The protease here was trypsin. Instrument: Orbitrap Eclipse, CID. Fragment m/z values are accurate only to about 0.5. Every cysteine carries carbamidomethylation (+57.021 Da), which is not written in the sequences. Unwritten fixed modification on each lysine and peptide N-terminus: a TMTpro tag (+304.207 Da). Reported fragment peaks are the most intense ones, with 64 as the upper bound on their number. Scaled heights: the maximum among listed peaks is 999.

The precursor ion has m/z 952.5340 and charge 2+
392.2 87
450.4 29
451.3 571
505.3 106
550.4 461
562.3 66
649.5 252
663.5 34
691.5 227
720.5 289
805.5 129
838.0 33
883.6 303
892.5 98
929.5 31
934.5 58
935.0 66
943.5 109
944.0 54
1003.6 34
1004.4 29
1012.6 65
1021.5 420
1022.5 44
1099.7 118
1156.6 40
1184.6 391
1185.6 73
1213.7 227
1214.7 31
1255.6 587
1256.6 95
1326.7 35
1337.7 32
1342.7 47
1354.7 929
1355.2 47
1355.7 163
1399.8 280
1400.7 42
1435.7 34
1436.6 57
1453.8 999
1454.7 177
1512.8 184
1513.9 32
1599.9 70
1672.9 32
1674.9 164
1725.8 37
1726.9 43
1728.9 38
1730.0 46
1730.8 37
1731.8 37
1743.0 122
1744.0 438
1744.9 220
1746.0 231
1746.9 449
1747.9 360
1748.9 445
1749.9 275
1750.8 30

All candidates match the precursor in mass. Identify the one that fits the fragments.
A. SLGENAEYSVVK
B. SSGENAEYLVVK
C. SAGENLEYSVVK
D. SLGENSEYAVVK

D. Ion types: b and y; matched: 16 for A, 8 for B, 8 for C and 22 for D.

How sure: high
Ion assignments:
* 392.2 = b1
* 451.3 = y1
* 505.3 = b2
* 550.4 = y2
* 562.3 = b3
* 649.5 = y3
* 663.5 = a4
* 691.5 = b4
* 720.5 = y4
* 805.5 = b5
* 883.6 = y5
* 892.5 = b6
* 943.5 = precursor-H2O++
* 1003.6 = b7-H2O
* 1012.6 = y6
* 1021.5 = b7
* 1022.5 = b7 isotope
* 1099.7 = y7
* 1156.6 = a8
* 1184.6 = b8
* 1185.6 = b8 isotope
* 1213.7 = y8
* 1214.7 = y8 isotope
* 1255.6 = b9
* 1256.6 = b9 isotope
* 1326.7 = a10
* 1337.7 = b10-NH3
* 1342.7 = y9
* 1354.7 = b10
* 1399.8 = y10
* 1400.7 = y10 isotope
* 1435.7 = b11-H2O
* 1436.6 = b11-NH3
* 1453.8 = b11
* 1454.7 = b11 isotope
* 1512.8 = y11
* 1513.9 = y11 isotope